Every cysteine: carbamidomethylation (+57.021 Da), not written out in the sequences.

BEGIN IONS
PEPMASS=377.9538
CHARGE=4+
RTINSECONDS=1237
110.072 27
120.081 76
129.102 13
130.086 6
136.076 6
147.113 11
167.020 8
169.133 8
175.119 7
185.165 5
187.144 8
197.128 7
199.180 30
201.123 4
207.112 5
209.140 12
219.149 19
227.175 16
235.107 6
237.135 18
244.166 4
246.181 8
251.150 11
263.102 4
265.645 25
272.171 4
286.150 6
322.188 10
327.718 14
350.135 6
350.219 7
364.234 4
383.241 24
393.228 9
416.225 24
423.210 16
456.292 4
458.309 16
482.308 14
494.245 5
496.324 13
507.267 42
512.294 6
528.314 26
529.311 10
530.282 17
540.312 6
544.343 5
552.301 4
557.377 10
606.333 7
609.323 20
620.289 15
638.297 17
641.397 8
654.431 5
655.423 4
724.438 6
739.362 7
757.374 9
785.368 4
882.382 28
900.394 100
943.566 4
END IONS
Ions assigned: y1 (147.113), y2 (246.181), y3 (383.241), y4 (496.324), y6 (724.438), b2 (286.150), b3 (423.210), b4 (494.245), b6 (638.297), b7 (785.368), b8 (900.394), y1-H2O (129.102), y1-NH3 (130.086), b6-H2O (620.289), b8-H2O (882.382), a7 (757.374), internal II-CO (199.180), internal SF-CO (207.112), internal HV-CO (209.140), internal II (227.175), internal SF (235.107), internal HV (237.135), internal IH (251.150), internal FD (263.102), internal SFD (350.135), internal IHV (350.219), internal IIH (364.234), H immonium (110.072), F immonium (120.081)
Potential peptides:
#1 ERHAGSFDIIHVK	very strong, 99%
Mass error: -2.3 ppm
Matched intensity: 57%
Source protein: 40S ribosomal protein S4 (ACA1_097000, L8GJ32)
Residues: 177-189
Stretches of unproven order: E1-R2, G5-S6

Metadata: The sample under study is from Acanthamoeba castellanii str. Neff. Sample details: strain: Neff; material: purified mature cyst walls. The peptides result from digestion with trypsin.